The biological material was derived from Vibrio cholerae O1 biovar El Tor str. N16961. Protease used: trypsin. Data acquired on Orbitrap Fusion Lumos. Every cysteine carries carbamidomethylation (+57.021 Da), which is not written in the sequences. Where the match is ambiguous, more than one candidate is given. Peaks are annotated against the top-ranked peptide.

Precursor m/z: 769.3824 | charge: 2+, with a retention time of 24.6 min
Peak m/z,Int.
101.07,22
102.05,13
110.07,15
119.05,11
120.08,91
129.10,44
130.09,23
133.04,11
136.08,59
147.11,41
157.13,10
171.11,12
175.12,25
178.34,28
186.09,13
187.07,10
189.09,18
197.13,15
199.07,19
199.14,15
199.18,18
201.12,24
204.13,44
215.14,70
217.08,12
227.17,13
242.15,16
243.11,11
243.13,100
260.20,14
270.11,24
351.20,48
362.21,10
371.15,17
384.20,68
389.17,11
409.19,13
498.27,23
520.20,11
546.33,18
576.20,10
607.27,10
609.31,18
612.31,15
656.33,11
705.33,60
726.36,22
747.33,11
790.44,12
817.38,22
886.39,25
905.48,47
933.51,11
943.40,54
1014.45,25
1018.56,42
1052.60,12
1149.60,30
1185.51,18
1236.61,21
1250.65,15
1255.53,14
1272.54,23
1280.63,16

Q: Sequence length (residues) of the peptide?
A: Peptide length = 14 residues.

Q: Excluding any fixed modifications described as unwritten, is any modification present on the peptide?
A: Nope.

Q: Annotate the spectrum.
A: immonium Q (101.07); y1-H2O (129.10); y1-NH3 (130.09); y1 (147.11); a2 (189.09); b2-H2O (199.07); b2 (217.08); y2 (260.20); b3-H2O (270.11); b4-H2O (371.15); b4 (389.17); b5 (520.20); y5 (546.33); y7 (790.44); y8 (905.48); y9 (1018.56); y10 (1149.60); y11 (1250.65)

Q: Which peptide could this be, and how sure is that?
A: DTATMLDMLAQSIK
P(correct): 0.99
Probably mixed in: LEIGEQM[Oxidation]M[Oxidation]ASGNAGCNNFFGK/3 at m/z 769.66, with y2 (204.13); b2 (243.13); y3 (351.20); y4 (498.27); y5 (612.31); y6 (726.36); b7 (817.38); y7 (886.39); y11 (1185.51); y12 (1272.54)